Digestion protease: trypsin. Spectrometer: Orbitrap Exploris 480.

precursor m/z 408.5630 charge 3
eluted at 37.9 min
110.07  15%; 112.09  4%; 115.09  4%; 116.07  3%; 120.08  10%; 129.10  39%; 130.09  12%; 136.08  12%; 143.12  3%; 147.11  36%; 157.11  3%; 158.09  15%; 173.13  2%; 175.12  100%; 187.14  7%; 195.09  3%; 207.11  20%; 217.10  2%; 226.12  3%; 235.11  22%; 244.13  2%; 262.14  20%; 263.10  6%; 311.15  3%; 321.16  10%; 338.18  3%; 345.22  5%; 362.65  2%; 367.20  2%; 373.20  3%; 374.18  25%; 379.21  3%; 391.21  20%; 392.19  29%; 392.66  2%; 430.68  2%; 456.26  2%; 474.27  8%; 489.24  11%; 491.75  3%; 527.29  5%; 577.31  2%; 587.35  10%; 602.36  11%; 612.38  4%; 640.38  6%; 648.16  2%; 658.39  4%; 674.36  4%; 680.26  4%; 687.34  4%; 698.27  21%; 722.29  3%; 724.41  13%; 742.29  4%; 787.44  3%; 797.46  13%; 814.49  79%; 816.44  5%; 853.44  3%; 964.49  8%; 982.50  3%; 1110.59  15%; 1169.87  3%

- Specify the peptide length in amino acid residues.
  Residues: 10.

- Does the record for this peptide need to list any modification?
  Negative.

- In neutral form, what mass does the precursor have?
  1222.667 Da, where the mass equals 3 times (m/z − 1.00728).

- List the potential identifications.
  {"LKEEHLEAVR": 0.99}

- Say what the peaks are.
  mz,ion
175.12,y1
110.07,imm. H
1110.59,y9
158.09,y1-NH3
724.41,y6
587.35,y5
964.49,y8-H2O
474.27,y4
345.22,y3
112.09,imm. R-NH3
982.50,y8
853.44,y7
157.11,y1-H2O
491.75,y8 2+
367.20,b6-NH3 2+
456.26,y4-H2O

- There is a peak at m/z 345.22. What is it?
  m/z 345.22 is y3: the last 3 residues (AVR), charge 1+.

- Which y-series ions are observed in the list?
  y1, y3, y4, y5, y6, y7, y8 and y9.

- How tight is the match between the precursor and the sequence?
  m/z (calc) = 408.5629; error = +0.2 ppm.